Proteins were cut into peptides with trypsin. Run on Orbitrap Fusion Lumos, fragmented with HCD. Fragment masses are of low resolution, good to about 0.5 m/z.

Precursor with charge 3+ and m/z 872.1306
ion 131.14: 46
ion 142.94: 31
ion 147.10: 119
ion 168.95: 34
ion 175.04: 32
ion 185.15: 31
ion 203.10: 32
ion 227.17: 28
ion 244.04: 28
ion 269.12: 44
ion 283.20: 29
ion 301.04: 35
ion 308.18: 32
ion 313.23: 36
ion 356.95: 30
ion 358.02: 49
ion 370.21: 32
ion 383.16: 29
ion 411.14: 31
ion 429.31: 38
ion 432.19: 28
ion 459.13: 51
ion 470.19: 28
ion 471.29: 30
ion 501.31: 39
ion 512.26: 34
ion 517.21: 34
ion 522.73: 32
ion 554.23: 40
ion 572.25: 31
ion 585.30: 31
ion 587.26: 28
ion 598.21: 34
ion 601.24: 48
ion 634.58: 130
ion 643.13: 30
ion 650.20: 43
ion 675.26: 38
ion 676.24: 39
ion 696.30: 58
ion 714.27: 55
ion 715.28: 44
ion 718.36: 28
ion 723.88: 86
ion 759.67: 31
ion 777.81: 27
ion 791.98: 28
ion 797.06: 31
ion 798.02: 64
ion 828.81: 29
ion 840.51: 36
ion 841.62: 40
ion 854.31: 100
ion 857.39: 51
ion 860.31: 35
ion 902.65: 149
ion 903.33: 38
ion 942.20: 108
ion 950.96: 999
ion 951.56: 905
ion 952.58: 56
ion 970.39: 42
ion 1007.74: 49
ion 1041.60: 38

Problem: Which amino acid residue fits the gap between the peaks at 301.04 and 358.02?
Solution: Delta = 56.98; match: glycine (G) (residue mass 57.02).

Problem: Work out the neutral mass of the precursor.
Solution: Neutral mass = 3 × (m/z − 1.00728) = 2613.370 Da.

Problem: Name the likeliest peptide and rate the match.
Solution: AAASGAGDLPPLGPATLLALC[Carbamidomethyl]VQHSAR
Conf.: 0.99

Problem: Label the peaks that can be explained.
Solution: b2 (142.94), y1 (175.04), b4 (301.04), b5 (358.02), b6-H2O (411.14), y4 (470.19), y5 (598.21), b8 (601.24), y18+++ or y11++ (634.58), b9-H2O (696.30), b9 (714.27), y21-NH3+++ or y21-H2O+++ (723.88), y16++ (854.31), y7 (857.39), y17++ (902.65), y18-H2O++ (942.20), y18++ (950.96), y8 (970.39), y9 (1041.60)

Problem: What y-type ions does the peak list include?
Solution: y1, y4, y5, y7, y8, y9, y16, y17 and y18.